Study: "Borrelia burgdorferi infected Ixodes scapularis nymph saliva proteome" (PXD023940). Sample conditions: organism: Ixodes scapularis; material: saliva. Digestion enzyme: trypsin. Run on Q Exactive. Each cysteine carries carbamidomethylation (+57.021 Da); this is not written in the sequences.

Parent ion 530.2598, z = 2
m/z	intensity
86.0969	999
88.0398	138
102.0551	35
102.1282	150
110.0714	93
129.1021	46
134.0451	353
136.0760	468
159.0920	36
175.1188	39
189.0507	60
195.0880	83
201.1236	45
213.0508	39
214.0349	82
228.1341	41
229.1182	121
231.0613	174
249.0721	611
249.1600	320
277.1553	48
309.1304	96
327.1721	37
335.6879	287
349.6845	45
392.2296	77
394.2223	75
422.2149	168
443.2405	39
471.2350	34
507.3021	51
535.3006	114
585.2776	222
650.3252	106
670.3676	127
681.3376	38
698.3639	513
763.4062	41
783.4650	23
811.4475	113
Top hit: YIGHNIIDD (confident, 99%)
Modifications: none; Calculated mass: 1058.5033 Da; Matched intensity: 79%; Backbone bonds with an ion: 6 of 8; Specificity: one end was not made by the enzyme; Order not fixed by the main ion series: Y1-I2, G3-H4
Peak assignments: 86.10 -> immonium L/I, 88.04 -> immonium D, 110.07 -> immonium H, 134.05 -> y1, 136.08 -> immonium Y, 195.09 -> int GH, 201.12 -> int ID-CO, 228.13 -> int NI, 229.12 -> int ID, 231.06 -> y2-H2O, 249.07 -> y2, 249.16 -> a2, 277.16 -> b2, 309.13 -> int GHN, 349.68 -> b6++, 422.21 -> int IGHN, 443.24 -> a4, 471.24 -> b4, 585.28 -> b5, 670.37 -> a6, 681.34 -> b6-NH3, 698.36 -> b6, 811.45 -> b7